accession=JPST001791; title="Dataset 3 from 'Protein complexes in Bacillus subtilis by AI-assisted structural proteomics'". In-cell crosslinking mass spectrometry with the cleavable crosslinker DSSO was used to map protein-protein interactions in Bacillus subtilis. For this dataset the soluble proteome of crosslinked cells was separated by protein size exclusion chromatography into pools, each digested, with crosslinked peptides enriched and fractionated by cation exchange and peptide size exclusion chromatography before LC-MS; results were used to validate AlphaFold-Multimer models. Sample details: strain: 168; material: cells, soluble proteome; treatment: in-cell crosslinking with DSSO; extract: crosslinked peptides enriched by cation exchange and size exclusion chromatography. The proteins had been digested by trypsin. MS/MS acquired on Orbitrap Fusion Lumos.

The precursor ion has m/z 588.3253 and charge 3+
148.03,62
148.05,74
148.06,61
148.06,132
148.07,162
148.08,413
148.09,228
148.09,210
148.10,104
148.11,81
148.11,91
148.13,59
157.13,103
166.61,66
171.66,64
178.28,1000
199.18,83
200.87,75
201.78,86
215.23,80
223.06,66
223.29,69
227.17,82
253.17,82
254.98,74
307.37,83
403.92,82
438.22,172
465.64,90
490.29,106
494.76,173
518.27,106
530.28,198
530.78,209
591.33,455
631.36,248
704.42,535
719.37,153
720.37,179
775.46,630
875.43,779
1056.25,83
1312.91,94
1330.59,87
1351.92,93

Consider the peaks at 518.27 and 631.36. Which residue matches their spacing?
That is a gap of 113.09, so it matches leucine or isoleucine (L/I) (residue mass 113.08).

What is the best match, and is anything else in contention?
  RM[Oxidation]ITIEDIALTTEIK - 99%

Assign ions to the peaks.
438.22 is b7^2, 490.29 is y4, 494.76 is b8^2, 518.27 is b4, 530.28 is b9^2, 530.78 is b9^2 iso1, 591.33 is y5, 631.36 is b5, 704.42 is y6, 775.46 is y7, 875.43 is b7

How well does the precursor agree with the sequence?
The m/z calculates to 588.3255, so the error is -0.3 ppm.

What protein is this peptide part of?
tRNA pseudouridine synthase B (truB, P32732), residues 144 to 158.